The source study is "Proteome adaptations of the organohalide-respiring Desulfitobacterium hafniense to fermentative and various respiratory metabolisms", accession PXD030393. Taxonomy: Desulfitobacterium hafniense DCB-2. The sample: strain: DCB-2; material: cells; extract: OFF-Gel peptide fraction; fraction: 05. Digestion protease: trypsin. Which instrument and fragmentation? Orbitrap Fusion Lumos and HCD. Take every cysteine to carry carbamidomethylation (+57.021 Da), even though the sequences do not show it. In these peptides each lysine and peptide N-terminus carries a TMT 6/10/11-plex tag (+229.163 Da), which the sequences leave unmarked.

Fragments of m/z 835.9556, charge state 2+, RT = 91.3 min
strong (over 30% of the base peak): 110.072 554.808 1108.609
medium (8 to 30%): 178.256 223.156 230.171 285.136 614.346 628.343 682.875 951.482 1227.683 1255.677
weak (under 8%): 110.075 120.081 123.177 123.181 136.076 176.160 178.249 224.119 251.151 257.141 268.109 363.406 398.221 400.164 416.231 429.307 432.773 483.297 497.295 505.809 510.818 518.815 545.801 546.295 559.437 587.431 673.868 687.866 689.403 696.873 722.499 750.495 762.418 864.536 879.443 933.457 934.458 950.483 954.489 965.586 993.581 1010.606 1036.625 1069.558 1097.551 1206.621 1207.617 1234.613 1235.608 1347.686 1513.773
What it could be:
- KYNEDFHLF - 99%
PTMs: only the fixed ones
Calculated mass: 1669.8870 Da
Explained intensity: 74%
Backbone bonds with an ion: 7 of 8
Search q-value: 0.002
From protein: DNA gyrase subunit A (gyrA, B8FXX1)
Position in protein: 608-616
Taxon: Desulfitobacterium hafniense
Peptide ends: one end was not made by the enzyme
Order taken from the database: L8-F9
Peak identities:
416.231  y3
587.431  b1
750.495  b2
864.536  b3
993.581  b4
497.295  b4++
1108.609  b5
554.808  b5++
1255.677  b6
628.343  b6++
696.873  b7++
398.221  y3-H2O
545.801  b5-H2O++
546.295  b5-NH3++
687.866  b7-H2O++
559.437  a1
722.499  a2
965.586  a4
1227.683  a6
223.156  internal HL-CO
251.151  internal HL
257.141  internal FH-CO
285.136  internal FH
400.164  internal DFH
110.072  imm H
120.081  imm F
136.076  imm Y
230.171  intact tag